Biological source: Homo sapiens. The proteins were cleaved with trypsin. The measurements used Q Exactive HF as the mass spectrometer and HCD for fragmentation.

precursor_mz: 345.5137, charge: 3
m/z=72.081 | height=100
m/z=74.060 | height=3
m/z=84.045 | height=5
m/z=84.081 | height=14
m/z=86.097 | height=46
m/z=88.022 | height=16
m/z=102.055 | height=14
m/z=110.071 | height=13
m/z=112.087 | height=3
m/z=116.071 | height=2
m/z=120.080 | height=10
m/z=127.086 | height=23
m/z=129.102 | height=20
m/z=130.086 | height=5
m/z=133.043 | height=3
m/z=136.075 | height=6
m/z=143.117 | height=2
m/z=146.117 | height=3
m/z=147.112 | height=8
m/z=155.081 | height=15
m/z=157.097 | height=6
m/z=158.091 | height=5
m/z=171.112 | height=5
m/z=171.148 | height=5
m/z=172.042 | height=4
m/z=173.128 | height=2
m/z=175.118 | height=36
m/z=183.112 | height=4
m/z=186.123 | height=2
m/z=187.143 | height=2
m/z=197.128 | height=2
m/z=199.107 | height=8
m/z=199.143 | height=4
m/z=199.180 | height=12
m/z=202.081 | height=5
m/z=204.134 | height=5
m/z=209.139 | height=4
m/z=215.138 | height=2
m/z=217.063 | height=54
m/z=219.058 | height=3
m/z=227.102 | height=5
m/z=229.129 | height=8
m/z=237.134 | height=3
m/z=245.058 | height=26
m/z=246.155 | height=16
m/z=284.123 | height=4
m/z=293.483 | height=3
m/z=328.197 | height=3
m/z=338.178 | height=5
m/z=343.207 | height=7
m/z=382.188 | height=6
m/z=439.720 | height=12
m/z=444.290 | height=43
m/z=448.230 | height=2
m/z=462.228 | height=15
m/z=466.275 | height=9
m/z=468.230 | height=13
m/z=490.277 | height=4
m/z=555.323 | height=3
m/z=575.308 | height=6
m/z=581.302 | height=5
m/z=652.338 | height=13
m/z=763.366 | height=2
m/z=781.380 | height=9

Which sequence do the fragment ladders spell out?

Precursor record: m/z 345.5137 | charge 3+ | neutral mass 1033.519 Da.

y-ion series, C-terminus onward, starting at 19.018 (water plus a proton):
y1 175.118: +156.100 = R
y2 338.178: +163.060 = Y
y3 466.275: +128.097 = K
y4 581.302: +115.027 = D
y5 652.338: +71.036 = A
y6 781.380: +129.042 = E
Subtracting the last y ion from MH+: 253.15 = a gap that could be P + R

Combined: [253.15 Da]EADKYR. These steps give only the mass of each gap.

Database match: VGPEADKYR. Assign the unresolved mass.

253.15 Da is VGP, whose residues add up to 253.143.
Whole peptide: calculated 1033.519 Da, measured 1033.519.

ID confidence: 0.99
Assigned peaks:
175.118 → y1
338.178 → y2
466.275 → y3
581.302 → y4
652.338 → y5
781.380 → y6
439.720 → y7(2+)
293.483 → y7(3+)
468.230 → y8(2+)
157.097 → b2
158.091 → y1-NH3
763.366 → y6-H2O
382.188 → y6-H2O(2+)
129.102 → a2
284.123 → internal GPE
72.081 → imm. V
84.045 → imm. E-H2O
84.081 → imm. K-NH3
102.055 → imm. E
112.087 → imm. R-NH3
136.075 → imm. Y